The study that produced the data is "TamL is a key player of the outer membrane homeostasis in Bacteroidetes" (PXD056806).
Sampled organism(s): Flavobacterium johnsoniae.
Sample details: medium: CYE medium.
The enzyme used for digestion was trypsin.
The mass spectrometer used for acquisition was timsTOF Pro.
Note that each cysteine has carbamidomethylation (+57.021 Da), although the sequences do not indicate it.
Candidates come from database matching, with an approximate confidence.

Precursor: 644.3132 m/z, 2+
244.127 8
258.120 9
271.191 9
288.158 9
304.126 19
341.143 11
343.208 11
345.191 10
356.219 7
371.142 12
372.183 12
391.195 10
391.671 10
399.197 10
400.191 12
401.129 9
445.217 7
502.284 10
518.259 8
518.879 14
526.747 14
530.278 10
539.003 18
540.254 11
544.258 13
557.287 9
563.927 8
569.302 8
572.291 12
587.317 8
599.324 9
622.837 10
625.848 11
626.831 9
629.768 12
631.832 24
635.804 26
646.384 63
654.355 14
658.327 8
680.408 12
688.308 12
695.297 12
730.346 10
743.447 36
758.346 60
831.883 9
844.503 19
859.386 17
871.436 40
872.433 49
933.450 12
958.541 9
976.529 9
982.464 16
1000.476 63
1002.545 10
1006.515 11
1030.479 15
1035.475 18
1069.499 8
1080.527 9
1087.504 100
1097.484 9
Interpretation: SLSELDSYFAR (good)
Modified residues: none
Formula: C57H86N14O20
Calculated mass: 1286.6143 Da
Error: -1.9 ppm
Explained intensity: 32%
Bonds covered: 4 of 10
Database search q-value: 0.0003
Species: Flavobacterium johnsoniae
Order not shown by the fragments: S1-L2, D6-R11
Assigned peaks: y9 1087.504, y8 1000.476, y6 758.346, y7 871.436, p-NH3 2+ 635.804, y8-H2O 982.464, y9 2+ 544.258, b5 530.278, b3 288.158, y9-H2O 1069.499